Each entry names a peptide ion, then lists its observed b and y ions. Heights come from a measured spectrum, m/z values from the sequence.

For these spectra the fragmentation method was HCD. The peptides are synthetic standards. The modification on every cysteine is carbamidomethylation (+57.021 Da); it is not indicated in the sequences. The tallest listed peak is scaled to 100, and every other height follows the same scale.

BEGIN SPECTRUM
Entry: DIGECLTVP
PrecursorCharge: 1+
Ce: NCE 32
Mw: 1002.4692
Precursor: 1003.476
      ProductMz  norm. int. (%)      Annotation
        116.071              22              y1
        215.139              19              y2
        229.118              71              b2
        286.140              56              b3
        415.182             100              b4
        575.213              84              b5
        688.297              56              b6
        789.345              47              b7
        888.413              24              b8
END SPECTRUM

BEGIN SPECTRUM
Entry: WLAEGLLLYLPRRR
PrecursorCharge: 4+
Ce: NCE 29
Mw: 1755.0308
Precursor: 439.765
      ProductMz  norm. int. (%)      Annotation
        175.119              12              y1
        287.512               1           y6+++
        292.691               3            y4++
        300.171               7              b2
        325.207               5           y7+++
        331.220               1              y2
        349.233               6            y5++
        362.901               4           y8+++
        419.603               1          y10+++
        430.764              61            y6++
        487.306             100            y7++
        500.250               1              b4
        527.980               1          b13+++
        543.848              65            y8++
        557.272               6              b5
        600.390               6            y9++
        628.901              35           y10++
        670.356               5              b6
        693.422              14           y11++
        728.941               8           y12++
END SPECTRUM

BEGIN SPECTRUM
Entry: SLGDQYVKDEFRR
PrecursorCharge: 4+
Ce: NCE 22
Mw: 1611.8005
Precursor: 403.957
      ProductMz  norm. int. (%)      Annotation
        175.119               1              y1
        201.123               5              b2
        239.648               4            y3++
        258.145               1              b3
        304.169               3            y4++
        317.179               1           y7+++
        361.683               1            y5++
        371.533               1           y8+++
        373.172               1              b4
        414.219               5           y9+++
        425.730               2            y6++
        446.232               1            b8++
        452.562               3          y10+++
        471.569             100          y11+++
        475.264               4            y7++
        478.288               1              y3
        501.230               1              b5
        509.263               6          y12+++
        556.796               8            y8++
        607.331               1              y4
        620.825               3            y9++
        664.294               1              b6
        678.339               1           y10++
        706.849               1           y11++
END SPECTRUM

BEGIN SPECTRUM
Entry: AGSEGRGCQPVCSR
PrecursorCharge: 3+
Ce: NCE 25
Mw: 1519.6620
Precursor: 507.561
      ProductMz  norm. int. (%)      Annotation
        129.066              15              b2
        175.119               1              y1
        211.594               1            y3++
        216.098               8              b3
        262.151               2              y2
        309.655              34            y5++
        345.140               2              b4
        373.684               1            y6++
        388.161               8            b8++
        422.182              21              y3
        452.191              18            b9++
        453.700               1            y7++
        500.717               3           b10++
        521.250              10              y4
        550.251               2           b11++
        558.263               2              b6
        560.261               2            y9++
        588.772              48           y10++
        615.284               1              b7
        618.303             100              y5
        653.293              29           y11++
        696.809              67           y12++
        725.320              55           y13++
        746.361               4              y6
        775.315              10              b8
        903.374              13              b9
        963.414               1              y8
END SPECTRUM

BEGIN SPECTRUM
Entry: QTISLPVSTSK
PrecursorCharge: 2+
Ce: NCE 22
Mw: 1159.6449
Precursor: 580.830
      ProductMz  norm. int. (%)      Annotation
        147.113               1              y1
        230.114              14              b2
        234.145               2              y2
        309.676               3            y6++
        335.193               2              y3
        343.198               4              b3
        366.219               1            y7++
        409.735               1            y8++
        422.225               7              y4
        430.230               2              b4
        466.277               4            y9++
        516.800               1           y10++
        521.293               2              y5
        543.314               2              b5
        618.346             100              y6
        731.430              11              y7
        739.435               1              b7
        818.462              32              y8
        931.546              20              y9
       1032.594               2             y10
END SPECTRUM

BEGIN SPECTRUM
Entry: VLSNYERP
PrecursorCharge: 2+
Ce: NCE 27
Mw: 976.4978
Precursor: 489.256
      ProductMz  norm. int. (%)      Annotation
        116.071               2              y1
        213.160              20              b2
        272.172               3              y2
        282.642               1            y4++
        300.192               2              b3
        339.664               1            y5++
        383.180               1            y6++
        401.214               5              y3
        414.235               1              b4
        431.725               1            b7++
        439.722               3            y7++
        564.278               8              y4
        577.298               1              b5
        678.321              11              y5
        765.353             100              y6
        862.442               2              b7
        878.437              13              y7
END SPECTRUM

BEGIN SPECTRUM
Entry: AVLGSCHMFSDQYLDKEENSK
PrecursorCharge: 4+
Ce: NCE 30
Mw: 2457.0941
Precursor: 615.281
      ProductMz  norm. int. (%)      Annotation
        147.113              11              y1
        171.113              34              b2
        234.145               5              y2
        284.197               5              b3
        348.188               4              y3
        367.688               7            y6++
        477.230               5              y4
        481.743               5            y8++
        563.275               6            y9++
        588.281               3              b6
        624.281               5          y15+++
        627.304               7           y10++
        677.624               6          y16+++
        706.635              12          y17+++
        725.642              55          y18+++
        734.368               9              y6
        763.337             100          y19+++
        796.360               4          y20+++
        801.868               9           y13++
        849.395              14              y7
        867.388               9           y14++
        935.917               6           y15++
        962.479               9              y8
       1125.542               4              y9
END SPECTRUM